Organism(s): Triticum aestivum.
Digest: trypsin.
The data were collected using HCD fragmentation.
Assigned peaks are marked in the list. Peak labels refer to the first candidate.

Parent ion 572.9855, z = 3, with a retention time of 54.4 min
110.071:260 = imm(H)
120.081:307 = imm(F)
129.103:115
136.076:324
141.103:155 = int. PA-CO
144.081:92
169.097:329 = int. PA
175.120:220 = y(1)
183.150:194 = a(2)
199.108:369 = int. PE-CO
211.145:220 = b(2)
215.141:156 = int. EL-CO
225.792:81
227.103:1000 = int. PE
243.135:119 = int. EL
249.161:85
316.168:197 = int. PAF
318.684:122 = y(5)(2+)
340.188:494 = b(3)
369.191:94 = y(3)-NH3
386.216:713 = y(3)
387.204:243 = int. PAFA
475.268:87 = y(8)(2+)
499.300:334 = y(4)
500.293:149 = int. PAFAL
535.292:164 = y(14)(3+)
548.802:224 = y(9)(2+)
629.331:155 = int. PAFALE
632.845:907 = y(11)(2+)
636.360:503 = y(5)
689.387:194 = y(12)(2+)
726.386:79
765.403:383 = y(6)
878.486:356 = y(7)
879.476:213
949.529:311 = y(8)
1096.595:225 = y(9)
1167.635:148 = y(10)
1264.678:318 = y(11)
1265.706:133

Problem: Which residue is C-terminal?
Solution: Arginine, symbol R.

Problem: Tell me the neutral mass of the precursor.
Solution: The neutral mass is 1715.935 Da, from (m/z − 1.00728) × 3.

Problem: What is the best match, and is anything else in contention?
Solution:
- LPELPAFALEHLPNR - 0.99